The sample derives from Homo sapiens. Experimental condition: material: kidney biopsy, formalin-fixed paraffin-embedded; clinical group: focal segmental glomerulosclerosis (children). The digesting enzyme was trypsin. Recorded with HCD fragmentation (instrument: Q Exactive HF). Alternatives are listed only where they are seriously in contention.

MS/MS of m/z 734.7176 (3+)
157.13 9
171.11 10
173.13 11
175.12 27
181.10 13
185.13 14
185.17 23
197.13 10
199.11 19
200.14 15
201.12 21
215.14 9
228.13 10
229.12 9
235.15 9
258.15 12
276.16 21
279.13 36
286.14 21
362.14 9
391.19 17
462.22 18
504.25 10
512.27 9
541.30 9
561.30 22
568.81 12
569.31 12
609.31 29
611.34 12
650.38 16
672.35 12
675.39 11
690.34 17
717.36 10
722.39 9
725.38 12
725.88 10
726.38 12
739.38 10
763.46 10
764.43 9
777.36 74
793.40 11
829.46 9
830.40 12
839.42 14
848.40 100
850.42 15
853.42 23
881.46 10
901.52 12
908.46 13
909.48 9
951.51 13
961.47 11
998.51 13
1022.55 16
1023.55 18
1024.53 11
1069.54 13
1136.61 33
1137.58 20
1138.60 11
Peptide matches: {"[+57.0215]-LGIPMSVLMGANIASEVADEK": 0.85}
Mods: carbamidomethylation on the N-terminus | Precursor mass error: +10.8 ppm | Explained intensity: 35% | Bonds covered: 11 of 20
Matched peaks:
171.11 → b1
200.14 → a2
228.13 → b2
258.15 → y2-H2O
276.16 → y2
286.14 → internal VAD
391.19 → y3
462.22 → y4
561.30 → y5
569.31 → b5
690.34 → y6
777.36 → y7
830.40 → y8-H2O
848.40 → y8
961.47 → y9